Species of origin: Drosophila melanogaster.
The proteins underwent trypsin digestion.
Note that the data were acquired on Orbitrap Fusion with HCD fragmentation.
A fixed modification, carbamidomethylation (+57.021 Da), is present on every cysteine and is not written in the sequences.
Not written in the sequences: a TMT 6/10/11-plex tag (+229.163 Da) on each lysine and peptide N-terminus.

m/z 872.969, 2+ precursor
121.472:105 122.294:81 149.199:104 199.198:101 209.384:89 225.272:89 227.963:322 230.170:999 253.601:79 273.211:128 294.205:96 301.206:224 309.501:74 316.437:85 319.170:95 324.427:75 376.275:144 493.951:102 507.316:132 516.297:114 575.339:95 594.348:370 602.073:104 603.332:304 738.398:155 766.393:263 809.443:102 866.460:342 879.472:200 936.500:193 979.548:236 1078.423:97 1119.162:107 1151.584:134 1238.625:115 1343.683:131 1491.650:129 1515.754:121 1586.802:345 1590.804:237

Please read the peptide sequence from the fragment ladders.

The neutral mass calculated from the precursor m/z 872.969 and charge 2+ is 1743.923 Da.

The y series is read from the C-terminus and starts from water plus a proton (19.018):
y1 376.275: +357.257 = K(+229.16)
y2 507.316: +131.041 = M
y3 594.348: +87.032 = S
y5 809.443: +215.095 = a mass that would fit N + T, or Q + S
y6 866.460: +57.017 = G
y7 979.548: +113.088 = L/I
y 1343.683: +364.135 = unidentified residues
How far from the last y ion to MH+? 401.25 = a mass that would fit A + T, after taking off the terminal +229.16

Series: b; read from: N-terminus; start: a proton (1.007):
b1 301.206: +300.199 = A with the terminal +229.16
b 516.297: +215.091 = a mass that would fit N + T, or Q + S
b 603.332: +87.035 = S
b 766.393: +163.061 = Y
b 879.472: +113.079 = L/I
b 936.500: +57.028 = G
b 1151.584: +215.084 = a mass that would fit N + T, or Q + S
b 1238.625: +87.041 = S
Gap from the last b ion to MH+ - H2O: 488.30 = a mass that would fit K(+229.16) + M

Given the precursor mass, the b ion at 301.206 and the y ion at 1343.683 break bonds that are 101.05 apart: T
Given the precursor mass, the b ion at 516.297 and the y ion at 1343.683 break bonds that are 114.04 apart: possibly N, or G + G

These steps get as far as AT<114.04>SYLG<215.084>SMK, leaving the gaps open. Each L may be isoleucine.

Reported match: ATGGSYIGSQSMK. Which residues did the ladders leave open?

GG accounts for the 114.04 gap (calc. 114.043).
SQ accounts for the 215.084 gap (calc. 215.091).
Total: 1743.923 Da calculated, 1743.923 Da from the precursor.

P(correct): 99%
Assigned peaks: 376.275 is y1 | 507.316 is y2 | 594.348 is y3 | 809.443 is y5 | 866.460 is y6 | 979.548 is y7 | 1343.683 is y11 | 301.206 is b1 | 516.297 is b4 | 603.332 is b5 | 766.393 is b6 | 879.472 is b7 | 936.500 is b8 | 1151.584 is b10 | 1238.625 is b11 | 273.211 is a1 | 575.339 is a5 | 738.398 is a6 | 230.170 is tag ion